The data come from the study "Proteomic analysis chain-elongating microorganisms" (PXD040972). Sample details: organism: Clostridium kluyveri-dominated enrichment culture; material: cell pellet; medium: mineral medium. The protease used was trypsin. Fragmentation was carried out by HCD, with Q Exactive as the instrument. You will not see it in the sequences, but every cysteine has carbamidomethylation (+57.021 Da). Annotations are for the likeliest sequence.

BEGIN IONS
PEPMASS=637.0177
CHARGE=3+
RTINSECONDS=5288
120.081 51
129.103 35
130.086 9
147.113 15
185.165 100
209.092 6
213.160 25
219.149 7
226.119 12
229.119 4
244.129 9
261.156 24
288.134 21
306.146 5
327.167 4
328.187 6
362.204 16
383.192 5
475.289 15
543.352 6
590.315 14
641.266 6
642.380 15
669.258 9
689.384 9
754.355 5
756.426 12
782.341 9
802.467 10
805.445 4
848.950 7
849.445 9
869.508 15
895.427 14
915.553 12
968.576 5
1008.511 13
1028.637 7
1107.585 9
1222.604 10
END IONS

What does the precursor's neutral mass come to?
(m/z − 1.00728) × 3 = 1908.031 Da.

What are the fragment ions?
ion	m/z
y1 +K	147.11
y2 +N	261.16
y3 +T	362.20
y4 +L	475.29
y5 +D	590.32
y6 +V	689.38
y7 +L	802.47
y8 +L	915.55
y9 +L	1028.64
y16++	848.95
b2 +LV	213.16
b11	1107.59
y1-H2O	129.10
y1-NH3	130.09
y2-NH3	244.13
a2	185.17
internal DL	229.12
internal LVD	328.19
y16++ iso1	849.45

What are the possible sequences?
LVSGGTDNHLLLVDLTNK
Assignment confidence: 99%